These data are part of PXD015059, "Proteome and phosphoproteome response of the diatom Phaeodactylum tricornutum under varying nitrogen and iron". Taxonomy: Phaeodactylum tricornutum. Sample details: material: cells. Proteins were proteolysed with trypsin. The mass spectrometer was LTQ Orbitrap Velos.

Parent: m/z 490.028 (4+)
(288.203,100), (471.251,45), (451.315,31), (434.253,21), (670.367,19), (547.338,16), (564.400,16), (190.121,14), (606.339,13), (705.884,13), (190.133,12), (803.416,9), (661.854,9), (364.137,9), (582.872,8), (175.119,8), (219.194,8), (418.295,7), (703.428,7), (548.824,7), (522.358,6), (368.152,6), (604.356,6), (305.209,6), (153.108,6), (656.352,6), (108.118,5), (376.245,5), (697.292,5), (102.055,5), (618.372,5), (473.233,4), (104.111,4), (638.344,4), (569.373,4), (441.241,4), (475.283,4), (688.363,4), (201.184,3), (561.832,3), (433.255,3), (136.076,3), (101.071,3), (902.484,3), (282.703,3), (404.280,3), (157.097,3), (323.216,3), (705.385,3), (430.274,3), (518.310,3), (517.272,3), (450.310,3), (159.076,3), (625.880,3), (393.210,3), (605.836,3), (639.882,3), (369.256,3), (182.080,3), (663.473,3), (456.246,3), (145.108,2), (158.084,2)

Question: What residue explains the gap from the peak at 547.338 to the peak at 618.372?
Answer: Gap of 71.034 observed, consistent with residue mass 71.037 for alanine (A).

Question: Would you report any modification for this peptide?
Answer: Yes. Modification(s): an iTRAQ 8-plex tag on the N-terminus and an iTRAQ 8-plex tag on K7.

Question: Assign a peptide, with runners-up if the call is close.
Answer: {"[+304.2054]-EIAQDFK[+304.2054]NDLR": "99%"}

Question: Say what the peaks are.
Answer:
Q immonium 101.071
E immonium 102.055
y1+ 175.119
y2+ 288.203
b1+ 434.253
y4+ 517.272
b2+ 547.338
y6++ 548.824
y7++ 606.339
b3+ 618.372
y8-NH3++ 661.854
y8++ 670.367
y9++ 705.884

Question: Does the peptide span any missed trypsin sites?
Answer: missed=1; after K7.

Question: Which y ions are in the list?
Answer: y1, y2, y4, y6, y7, y8 and y9.